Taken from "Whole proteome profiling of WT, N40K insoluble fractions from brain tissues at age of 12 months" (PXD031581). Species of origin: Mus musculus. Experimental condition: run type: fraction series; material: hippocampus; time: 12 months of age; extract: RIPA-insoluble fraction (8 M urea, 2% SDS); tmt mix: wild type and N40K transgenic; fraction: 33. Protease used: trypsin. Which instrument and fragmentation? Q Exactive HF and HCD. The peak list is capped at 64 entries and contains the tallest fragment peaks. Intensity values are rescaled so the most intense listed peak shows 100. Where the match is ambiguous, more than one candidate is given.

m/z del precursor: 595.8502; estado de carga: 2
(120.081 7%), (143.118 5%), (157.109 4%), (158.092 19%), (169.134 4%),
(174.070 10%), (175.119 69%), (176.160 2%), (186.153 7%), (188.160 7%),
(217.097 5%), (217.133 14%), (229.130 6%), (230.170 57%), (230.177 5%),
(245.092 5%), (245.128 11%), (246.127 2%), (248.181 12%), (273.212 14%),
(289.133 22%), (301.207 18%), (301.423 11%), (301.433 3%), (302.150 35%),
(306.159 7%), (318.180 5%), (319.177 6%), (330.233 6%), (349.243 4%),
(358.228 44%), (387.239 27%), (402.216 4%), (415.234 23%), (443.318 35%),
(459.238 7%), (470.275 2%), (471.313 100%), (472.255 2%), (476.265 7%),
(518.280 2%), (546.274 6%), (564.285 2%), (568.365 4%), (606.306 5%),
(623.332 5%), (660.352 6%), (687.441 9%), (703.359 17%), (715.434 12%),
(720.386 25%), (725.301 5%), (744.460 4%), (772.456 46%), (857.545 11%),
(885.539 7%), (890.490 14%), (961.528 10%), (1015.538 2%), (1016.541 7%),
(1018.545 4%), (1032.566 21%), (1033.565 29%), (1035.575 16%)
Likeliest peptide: [TMT6plex]-AGLPFGLMR
Confidence in the match: high, 99%
PTMs: a TMT 6/10/11-plex tag on the N-terminus
Molecular formula: C52[13C]4H92N13[15N]O12S
Calculated monoisotopic mass: 1189.6844 Da
Precursor mass error: +1.2 ppm
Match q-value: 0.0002
Protein's organism: Mus musculus
Observed mass: 1189.686 Da
Order not fixed by the main ion series: none
Fragment matches: 120.081 Imm-F; 157.109 y1-H2O; 158.092 y1-NH3; 175.119 y1; 217.133 int PF-CO; 230.170 whole tag; 245.128 int PF; 273.212 a1; 289.133 y2-NH3; 301.207 b1; 302.150 int PFG; 306.159 y2; 318.180 int FGL; 330.233 a2; 358.228 b2; 402.216 y3-NH3; 415.234 int GLPF; 443.318 a3; 459.238 y4-NH3; 471.313 b3; 476.265 y4; 546.274 int PFGLM; 568.365 b4; 606.306 y5-NH3; 623.332 y5; 687.441 a5; 703.359 y6-NH3; 715.434 b5; 720.386 y6; 744.460 a6; 772.456 b6; 857.545 a7; 885.539 b7; 890.490 y8